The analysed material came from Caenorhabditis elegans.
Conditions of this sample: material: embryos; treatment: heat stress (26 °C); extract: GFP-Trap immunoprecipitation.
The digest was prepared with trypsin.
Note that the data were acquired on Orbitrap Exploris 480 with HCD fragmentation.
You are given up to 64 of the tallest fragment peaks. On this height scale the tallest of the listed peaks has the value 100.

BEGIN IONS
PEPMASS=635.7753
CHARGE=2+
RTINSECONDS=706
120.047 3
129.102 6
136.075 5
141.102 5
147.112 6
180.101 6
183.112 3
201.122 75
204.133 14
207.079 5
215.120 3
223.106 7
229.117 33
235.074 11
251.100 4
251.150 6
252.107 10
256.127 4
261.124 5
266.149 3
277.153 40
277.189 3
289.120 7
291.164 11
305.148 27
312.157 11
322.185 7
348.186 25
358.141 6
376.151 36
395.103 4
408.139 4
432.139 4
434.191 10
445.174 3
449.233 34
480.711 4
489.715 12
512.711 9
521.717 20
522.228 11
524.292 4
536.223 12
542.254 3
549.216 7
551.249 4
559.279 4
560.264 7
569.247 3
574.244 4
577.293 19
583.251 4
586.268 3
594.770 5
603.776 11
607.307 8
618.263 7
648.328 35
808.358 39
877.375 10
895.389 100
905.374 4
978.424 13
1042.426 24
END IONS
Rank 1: DLM[Oxidation]SC[Carbamidomethyl]AQTGSGK
Conf.: 99%
Modified residues: oxidation on M3 and carbamidomethylation on C5; Theoretical neutral mass: 1269.5329 Da; Precursor error: +2.4 ppm; Share of listed intensity explained: 71%; Backbone bonds with an ion: 10 of 11; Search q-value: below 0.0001; Neutral mass: 1269.536 Da
Assignments: y1-H2O (129.102) | y1 (147.112) | a2 (201.122) | y2 (204.133) | int(M[Oxidation]S-CO) (207.079) | b2 (229.117) | int(M[Oxidation]S) (235.074) | int(LM[Oxidation]) (261.124) | y3 (291.164) | b3-CH4SO (312.157) | y4 (348.186) | b3-H2O (358.141) | b3 (376.151) | int(M[Oxidation]SC[Carbamidomethyl]) (395.103) | b4-H2O (445.174) | y5 (449.233) | y10-CH4SO++ (489.715) | y10-H2O++ (512.711) | y10++ (521.717) | y6-H2O (559.279) | y6-NH3 (560.264) | y11-H2O++ (569.247) | y6 (577.293) | p-CH4SO++ (603.776) | y7 (648.328) | y8 (808.358) | y9-H2O (877.375) | y9 (895.389) | y10-CH4SO (978.424) | y10 (1042.426)